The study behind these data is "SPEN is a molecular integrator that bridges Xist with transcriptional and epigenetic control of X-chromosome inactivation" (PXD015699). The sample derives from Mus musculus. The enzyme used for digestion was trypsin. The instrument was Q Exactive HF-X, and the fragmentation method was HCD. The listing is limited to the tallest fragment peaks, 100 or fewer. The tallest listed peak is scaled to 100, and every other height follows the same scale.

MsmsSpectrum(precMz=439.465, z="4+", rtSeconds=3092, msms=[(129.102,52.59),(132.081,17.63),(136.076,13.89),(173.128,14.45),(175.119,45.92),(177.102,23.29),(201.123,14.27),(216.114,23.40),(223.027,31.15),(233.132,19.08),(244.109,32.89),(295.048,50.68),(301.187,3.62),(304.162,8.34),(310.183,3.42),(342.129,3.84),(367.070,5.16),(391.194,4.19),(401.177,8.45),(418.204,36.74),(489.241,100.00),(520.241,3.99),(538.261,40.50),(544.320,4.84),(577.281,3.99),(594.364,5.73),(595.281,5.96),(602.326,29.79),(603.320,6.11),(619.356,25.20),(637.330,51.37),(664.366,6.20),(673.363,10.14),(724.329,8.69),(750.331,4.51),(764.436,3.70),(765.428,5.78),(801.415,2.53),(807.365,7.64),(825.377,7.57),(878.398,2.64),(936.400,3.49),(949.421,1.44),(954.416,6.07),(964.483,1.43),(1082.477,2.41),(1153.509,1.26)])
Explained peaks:
ion	m/z
y4	489.241
y1	175.119
y3	418.204
y5	602.326
a2	177.102
y6	673.363
b6	724.329
y3-NH3	401.177
y2	304.162
b7-H2O	807.365
b7	825.377
b8	954.416
b5	595.281
internal KFD	391.194
b5-H2O	577.281
internal KFDE	520.241
b8-H2O	936.400
y7	801.415
b9	1082.477
b10	1153.509
Leading candidate: GFKFDETEQALANER, 99%
Molecular formula: C76H115N21O27
Calculated mass: 1753.8271 Da
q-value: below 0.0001
From protein: Probable ATP-dependent RNA helicase DDX46 (Ddx46, Q569Z5)
Residues: 777-791
Organism: Mus musculus